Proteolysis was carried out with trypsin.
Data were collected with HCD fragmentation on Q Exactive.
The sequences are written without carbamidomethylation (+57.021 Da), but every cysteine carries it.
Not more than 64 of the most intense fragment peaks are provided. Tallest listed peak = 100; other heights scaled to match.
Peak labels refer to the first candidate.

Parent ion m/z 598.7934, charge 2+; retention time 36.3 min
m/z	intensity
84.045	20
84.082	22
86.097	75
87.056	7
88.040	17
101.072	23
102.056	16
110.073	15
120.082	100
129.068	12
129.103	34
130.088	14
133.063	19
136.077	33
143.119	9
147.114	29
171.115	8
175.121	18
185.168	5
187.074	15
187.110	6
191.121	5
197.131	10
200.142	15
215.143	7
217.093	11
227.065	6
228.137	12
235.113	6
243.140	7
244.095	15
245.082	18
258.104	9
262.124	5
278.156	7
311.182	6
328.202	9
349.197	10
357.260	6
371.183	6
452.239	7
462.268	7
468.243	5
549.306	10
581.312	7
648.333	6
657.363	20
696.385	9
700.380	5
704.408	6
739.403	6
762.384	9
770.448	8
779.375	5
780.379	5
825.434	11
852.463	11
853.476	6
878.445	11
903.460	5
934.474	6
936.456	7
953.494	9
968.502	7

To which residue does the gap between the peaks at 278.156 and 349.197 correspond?
Gap: 71.041 | Match: alanine (A) | Residue mass: 71.037

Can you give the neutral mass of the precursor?
1195.572 Da; that is (m/z − 1.00728) times 2.

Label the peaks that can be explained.
147.114  y(1)
278.156  y(2)
349.197  y(3)
462.268  y(4)
549.306  y(5)
696.385  y(6)
825.434  y(7)
953.494  y(8)
244.095  b(2)
129.103  y(1)-H2O
130.088  y(1)-NH3
936.456  y(8)-NH3
468.243  y(8)-H2O^2
227.065  b(2)-NH3
88.040  a(1)
84.045  Imm-E-H2O
84.082  Imm-K-NH3
86.097  Imm-L/I
101.072  Imm-Q
102.056  Imm-E
120.082  Imm-F

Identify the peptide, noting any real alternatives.
* DQQEFSIAMK [near certain]

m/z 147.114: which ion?
At m/z 147.114: y(1), corresponding to the last residue (K), charge 1+.

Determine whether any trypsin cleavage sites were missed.
No, none.

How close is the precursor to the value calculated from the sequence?
The expected m/z is 598.7844, making the error +15.0 ppm.

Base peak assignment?
The signal at m/z 120.082 corresponds to Imm-F, namely the immonium ion of phenylalanine.